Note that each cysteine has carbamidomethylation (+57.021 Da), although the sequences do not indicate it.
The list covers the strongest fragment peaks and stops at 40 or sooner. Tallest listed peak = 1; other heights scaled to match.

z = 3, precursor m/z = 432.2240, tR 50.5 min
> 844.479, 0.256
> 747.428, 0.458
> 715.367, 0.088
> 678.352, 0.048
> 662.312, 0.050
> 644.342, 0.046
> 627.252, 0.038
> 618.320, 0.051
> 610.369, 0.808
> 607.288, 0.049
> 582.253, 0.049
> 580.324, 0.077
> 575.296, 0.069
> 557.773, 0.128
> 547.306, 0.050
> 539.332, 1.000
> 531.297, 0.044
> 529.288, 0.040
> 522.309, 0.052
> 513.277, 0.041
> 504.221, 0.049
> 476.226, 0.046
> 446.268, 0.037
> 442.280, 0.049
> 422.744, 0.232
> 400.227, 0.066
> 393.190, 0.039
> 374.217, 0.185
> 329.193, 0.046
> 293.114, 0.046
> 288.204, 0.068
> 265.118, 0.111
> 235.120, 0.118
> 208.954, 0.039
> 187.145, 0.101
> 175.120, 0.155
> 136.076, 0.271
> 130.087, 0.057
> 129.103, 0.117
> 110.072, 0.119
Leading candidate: YEASPHAPLGPR - 99%
Modifications: none
Molecular formula: C58H87N17O17
Theoretical neutral mass: 1293.6466 Da
Error: +2.8 ppm
Intensity explained: 73%
Cleavages seen: 8 of 11
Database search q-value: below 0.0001
Source protein: RNA binding protein, putative (BN1205_041250, B9QR13)
Protein's organism: Toxoplasma gondii
Neutral mass: 1293.650 Da
Order taken from the database: Y1-E2, A3-S4, G10-P11
Explained peaks: 110.072 (immonium H); 136.076 (immonium Y); 175.120 (y1); 235.120 (internal PH); 265.118 (a2); 293.114 (b2); 329.193 (y3); 374.217 (y7++); 393.190 (internal ASPH); 422.744 (y8++); 442.280 (y4); 522.309 (y5-NH3); 539.332 (y5); 610.369 (y6); 747.428 (y7); 844.479 (y8)

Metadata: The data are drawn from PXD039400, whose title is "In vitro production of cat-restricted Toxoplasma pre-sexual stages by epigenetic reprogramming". Species listed for the study: Homo sapiens and Toxoplasma gondii RH. The sample: strain: RH AP2XII-1 mAID / AP2XI-2 mAID; material: infected human foreskin fibroblast cells; genotype: AP2XII-1 and AP2XI-2 conditional double knockdown (auxin-inducible degron); treatment: indole-3-acetic acid (AP2 depletion); time: 48 h; medium: DMEM with 10% fetal bovine serum. The enzyme used for digestion was trypsin. MS used: Q Exactive HF.